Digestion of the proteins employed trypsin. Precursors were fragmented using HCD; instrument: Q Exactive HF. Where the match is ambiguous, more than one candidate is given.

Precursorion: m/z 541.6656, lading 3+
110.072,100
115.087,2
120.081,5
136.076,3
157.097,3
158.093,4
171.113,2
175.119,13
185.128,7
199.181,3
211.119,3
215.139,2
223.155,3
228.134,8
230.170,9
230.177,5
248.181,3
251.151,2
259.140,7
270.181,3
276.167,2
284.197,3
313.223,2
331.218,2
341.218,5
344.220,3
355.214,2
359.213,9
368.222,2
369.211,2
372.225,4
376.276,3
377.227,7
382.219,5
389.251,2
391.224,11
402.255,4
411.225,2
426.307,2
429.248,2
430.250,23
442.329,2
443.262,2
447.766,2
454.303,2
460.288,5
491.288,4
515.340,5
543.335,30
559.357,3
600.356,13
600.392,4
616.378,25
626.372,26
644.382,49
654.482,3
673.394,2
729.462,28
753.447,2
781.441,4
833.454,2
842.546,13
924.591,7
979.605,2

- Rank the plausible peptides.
  (tmt)-EAITHLLGVALTR
ID confidence: firm

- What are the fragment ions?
  175.119,y1+
276.167,y2+
389.251,y3+
460.288,y4+
559.357,y5+
616.378,y6+
729.462,y7+
842.546,y8+
979.605,y9+
359.213,b1+
430.250,b2+
543.335,b3+
644.382,b4+
781.441,b5+
391.224,b5++
447.766,b6++
158.093,y1-NH3+
259.140,y2-NH3+
372.225,y3-NH3+
443.262,y4-NH3+
626.372,b4-H2O+
382.219,b5-H2O++
331.218,a1+
402.255,a2+
515.340,a3+
753.447,a5+
157.097,internal GV
171.113,internal LG
185.128,internal AI
215.139,internal IT
223.155,internal HL-CO
228.134,internal GVA
251.151,internal HL
270.181,internal LGV
284.197,internal LLG
341.218,internal LGVA
110.072,imm H
230.170,whole tag

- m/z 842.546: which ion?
  It is y8+ at m/z 842.546: the last 8 residues (LLGVALTR), charge 1+.

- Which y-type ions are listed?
  y1, y2, y3, y4, y5, y6, y7, y8 and y9.

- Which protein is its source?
  Condensin complex subunit 1 (NCAPD2, Q15021), residues 221 to 233.